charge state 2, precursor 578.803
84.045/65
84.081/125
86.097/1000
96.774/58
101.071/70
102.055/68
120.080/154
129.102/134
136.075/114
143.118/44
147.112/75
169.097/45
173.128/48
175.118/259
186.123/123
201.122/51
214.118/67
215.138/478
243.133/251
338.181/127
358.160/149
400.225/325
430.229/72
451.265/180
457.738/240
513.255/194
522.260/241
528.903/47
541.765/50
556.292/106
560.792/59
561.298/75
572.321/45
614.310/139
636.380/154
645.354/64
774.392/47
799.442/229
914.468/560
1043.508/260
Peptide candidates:
* IEDYK(cam)IYR	0.90
Mods: carbamidomethylation on K5 | Molecular formula: C53H81N13O16 | Bonds covered: 7 of 7 | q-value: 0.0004 | Observed mass: 1155.591 Da
Ions assigned:
86.097	imm. L/I
914.468	y6
215.138	a2
400.225	y5²⁺
1043.508	y7
175.118	y1
243.133	b2
522.260	y7²⁺
457.738	y6²⁺
799.442	y5
513.255	y7-H2O²⁺
451.265	y3
636.380	y4
358.160	b3
338.181	y2
136.075	imm. Y
102.055	imm. E
84.045	imm. E-H2O

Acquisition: The sample: organism: Synechococcus; treatment: cyanophage infection. Proteins were digested with trypsin. How were the spectra acquired? On Q Exactive, using HCD.